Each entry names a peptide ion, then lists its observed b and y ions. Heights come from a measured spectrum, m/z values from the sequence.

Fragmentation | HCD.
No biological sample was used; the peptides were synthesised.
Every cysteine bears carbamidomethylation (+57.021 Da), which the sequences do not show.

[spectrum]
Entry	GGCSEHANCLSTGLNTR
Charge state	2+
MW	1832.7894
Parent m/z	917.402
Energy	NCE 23
mz | RA | assignment
:--- | :--- | :---
175.119 | 19.13 | y1
276.167 | 22.36 | y2
390.210 | 27.12 | y3
628.214 | 35.64 | b6
672.328 | 100.00 | y12^2
699.252 | 29.05 | b7
748.395 | 35.69 | y7
780.365 | 26.81 | y14^2
1021.510 | 27.34 | y9
1086.409 | 32.81 | b10
1135.552 | 66.21 | y10

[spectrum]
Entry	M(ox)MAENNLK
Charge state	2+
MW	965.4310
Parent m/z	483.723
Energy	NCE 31
mz | RA | assignment
:--- | :--- | :---
147.113 | 18.41 | y1
260.197 | 9.16 | y2
279.083 | 18.42 | b2
344.685 | 1.02 | y6^2
350.120 | 13.34 | b3
374.240 | 7.60 | y3
410.205 | 1.22 | y7^2
479.163 | 1.95 | b4
488.283 | 19.25 | y4
593.206 | 1.32 | b5
617.325 | 36.91 | y5
688.362 | 100.00 | y6
707.249 | 2.57 | b6
819.403 | 23.54 | y7

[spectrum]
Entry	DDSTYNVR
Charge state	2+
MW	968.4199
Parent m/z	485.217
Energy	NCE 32
mz | RA | assignment
:--- | :--- | :---
175.119 | 20.84 | y1
231.061 | 56.74 | b2
274.187 | 11.64 | y2
276.150 | 2.12 | y4^2
318.093 | 4.79 | b3
388.230 | 36.06 | y3
551.294 | 100.00 | y4
652.341 | 62.45 | y5
739.373 | 97.27 | y6
854.400 | 4.16 | y7

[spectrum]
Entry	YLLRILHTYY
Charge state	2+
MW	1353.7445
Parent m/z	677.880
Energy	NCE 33
mz | RA | assignment
:--- | :--- | :---
182.081 | 9.68 | y1
277.155 | 12.93 | b2
330.216 | 1.90 | b5^2
345.145 | 26.51 | y2
386.758 | 2.10 | b6^2
390.239 | 1.35 | b3
446.192 | 3.49 | y3
455.287 | 87.94 | b7^2
505.811 | 100.00 | b8^2
539.806 | 1.93 | y8^2
546.340 | 16.24 | b4
583.251 | 13.22 | y4
587.343 | 23.65 | b9^2
596.348 | 10.65 | y9^2
659.424 | 15.64 | b5
696.335 | 2.25 | y5
772.508 | 94.48 | b6
909.567 | 64.99 | b7
965.520 | 2.93 | y7
1010.615 | 15.87 | b8
1078.604 | 12.59 | y8
1173.678 | 2.27 | b9
1191.688 | 3.61 | y9

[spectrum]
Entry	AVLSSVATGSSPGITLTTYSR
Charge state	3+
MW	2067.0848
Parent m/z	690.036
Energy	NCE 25
mz | RA | assignment
:--- | :--- | :---
171.113 | 52.73 | b2
175.119 | 3.59 | y1
262.151 | 6.90 | y2
284.197 | 18.87 | b3
370.701 | 3.11 | y6^2
371.229 | 9.51 | b4
421.224 | 8.51 | y7^2
425.214 | 17.00 | y3
458.261 | 5.54 | b5
526.262 | 38.45 | y4
554.803 | 39.28 | y10^2
557.329 | 7.77 | b6
598.320 | 4.30 | y11^2
627.310 | 100.00 | y5
628.366 | 5.50 | b7
720.870 | 5.62 | y14^2
729.414 | 4.66 | b8
740.394 | 46.34 | y6
756.389 | 7.46 | y15^2
841.441 | 73.78 | y7
849.439 | 8.01 | y17^2
892.955 | 11.90 | y18^2
949.497 | 22.62 | y19^2
954.525 | 4.47 | y8
960.500 | 3.79 | b11
1011.547 | 10.94 | y9
1057.552 | 2.29 | b12
1108.600 | 17.76 | y10
1114.574 | 7.93 | b13
1227.658 | 3.05 | b14
1339.685 | 5.68 | y13

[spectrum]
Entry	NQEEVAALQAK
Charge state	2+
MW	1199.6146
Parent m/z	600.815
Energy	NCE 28
mz | RA | assignment
:--- | :--- | :---
147.113 | 3.96 | y1
218.150 | 12.30 | y2
243.109 | 62.60 | b2
346.208 | 14.83 | y3
372.151 | 22.47 | b3
459.293 | 17.14 | y4
501.194 | 15.19 | b4
530.330 | 30.96 | y5
543.793 | 2.51 | y10^2
600.262 | 4.73 | b5
601.367 | 74.32 | y6
671.299 | 1.14 | b6
700.435 | 48.97 | y7
742.337 | 3.11 | b7
829.478 | 56.54 | y8
958.520 | 100.00 | y9

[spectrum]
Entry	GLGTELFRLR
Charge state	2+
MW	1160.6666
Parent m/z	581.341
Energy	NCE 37
mz | RA | assignment
:--- | :--- | :---
171.113 | 61.13 | b2
175.119 | 100.00 | y1
228.134 | 29.05 | b3
288.203 | 29.03 | y2
329.182 | 10.35 | b4
352.732 | 53.08 | y5^2
417.253 | 13.27 | y6^2
437.743 | 0.77 | b8^2
444.304 | 6.95 | y3
458.225 | 5.97 | b5
467.777 | 19.60 | y7^2
496.288 | 65.92 | y8^2
552.830 | 24.46 | y9^2
571.309 | 2.43 | b6
591.373 | 18.48 | y4
704.457 | 16.13 | y5
718.377 | 0.82 | b7
833.499 | 14.29 | y6
874.478 | 36.84 | b8
934.547 | 8.36 | y7
987.562 | 11.26 | b9
991.568 | 27.66 | y8

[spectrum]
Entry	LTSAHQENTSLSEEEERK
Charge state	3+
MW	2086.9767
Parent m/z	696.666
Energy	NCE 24
mz | RA | assignment
:--- | :--- | :---
147.113 | 11.69 | y1
215.139 | 25.00 | b2
410.196 | 13.44 | y6^2
453.712 | 30.44 | y7^2
510.254 | 17.11 | y8^2
535.249 | 13.01 | b10^2
561.299 | 21.85 | y4
661.315 | 13.05 | y11^2
690.342 | 26.10 | y5
725.836 | 14.89 | y12^2
789.866 | 17.33 | y13^2
819.384 | 19.36 | y6
858.395 | 49.95 | y14^2
906.416 | 62.60 | y7
937.430 | 100.00 | y16^2
971.443 | 15.86 | b17^2
987.954 | 13.82 | y17^2
1182.575 | 12.08 | b11

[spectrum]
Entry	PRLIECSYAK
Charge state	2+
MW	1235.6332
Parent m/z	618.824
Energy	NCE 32
mz | RA | assignment
:--- | :--- | :---
147.113 | 99.41 | y1
218.150 | 96.53 | y2
254.161 | 23.89 | b2
305.190 | 3.07 | b5^2
367.245 | 3.52 | b3
381.213 | 22.88 | y3
385.205 | 18.55 | b6^2
428.721 | 23.75 | b7^2
468.245 | 9.06 | y4
480.329 | 14.88 | b4
510.253 | 8.53 | b8^2
545.771 | 2.64 | b9^2
570.298 | 3.69 | y9^2
609.372 | 44.92 | b5
628.276 | 18.80 | y5
757.319 | 10.58 | y6
769.403 | 14.04 | b6
856.435 | 91.94 | b7
870.403 | 9.03 | y7
983.487 | 20.95 | y8
1019.498 | 100.00 | b8
1090.535 | 88.62 | b9

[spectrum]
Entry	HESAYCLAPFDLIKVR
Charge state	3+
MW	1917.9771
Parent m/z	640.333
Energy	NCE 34
mz | RA | assignment
:--- | :--- | :---
175.119 | 32.74 | y1
267.109 | 14.60 | b2
274.187 | 7.33 | y2
374.640 | 10.84 | b6^2
402.282 | 6.78 | y3
425.178 | 15.14 | b4
494.303 | 40.09 | y8^2
515.366 | 12.66 | y4
529.821 | 7.68 | y9^2
588.241 | 31.74 | b5
628.450 | 25.24 | y5
743.477 | 30.08 | y6
747.911 | 4.84 | y12^2
748.272 | 43.38 | b6
861.356 | 23.60 | b7
890.546 | 22.27 | y7
932.393 | 12.79 | b8
987.599 | 100.00 | y8
1058.636 | 19.87 | y9